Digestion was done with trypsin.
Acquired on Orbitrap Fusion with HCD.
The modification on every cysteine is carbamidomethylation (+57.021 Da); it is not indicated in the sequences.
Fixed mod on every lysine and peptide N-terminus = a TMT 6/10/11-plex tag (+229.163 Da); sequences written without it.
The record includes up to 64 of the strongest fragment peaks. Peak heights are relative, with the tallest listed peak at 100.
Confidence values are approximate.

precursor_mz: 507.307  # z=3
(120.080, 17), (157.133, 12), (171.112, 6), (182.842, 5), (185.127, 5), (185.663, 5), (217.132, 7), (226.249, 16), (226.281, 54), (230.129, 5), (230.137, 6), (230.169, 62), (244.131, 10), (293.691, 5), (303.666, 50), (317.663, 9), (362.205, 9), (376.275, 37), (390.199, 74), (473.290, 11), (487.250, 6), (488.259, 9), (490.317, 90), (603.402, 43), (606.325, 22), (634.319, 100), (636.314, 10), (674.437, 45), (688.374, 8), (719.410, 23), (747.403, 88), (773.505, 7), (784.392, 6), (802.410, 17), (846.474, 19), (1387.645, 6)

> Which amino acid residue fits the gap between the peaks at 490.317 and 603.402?
The match is leucine or isoleucine (L/I): gap 113.085, residue mass 113.084.

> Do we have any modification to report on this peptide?
No, there is none to report.

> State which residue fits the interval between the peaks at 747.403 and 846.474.
The gap is 99.071, which matches valine (V), residue mass 99.068.

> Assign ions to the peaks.
  376.275 y(1)
  490.317 y(2)
  603.402 y(3)
  674.437 y(4)
  773.505 y(5)
  390.199 b(1)
  487.250 b(2)
  634.319 b(3)
  747.403 b(4)
  846.474 b(5)
  473.290 y(2)-NH3
  293.691 y(3)-NH3^2+
  362.205 a(1)
  606.325 a(3)
  719.410 a(4)
  157.133 AL-CO internal
  171.112 VA internal
  185.127 AL internal
  120.080 imm(F)
  230.169 tag ion

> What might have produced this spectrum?
CPFIVALNK (confidence 99%)

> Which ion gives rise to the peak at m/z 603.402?
The peak at m/z 603.402 belongs to y(3), i.e. the last 3 residues (LNK), charge 1+.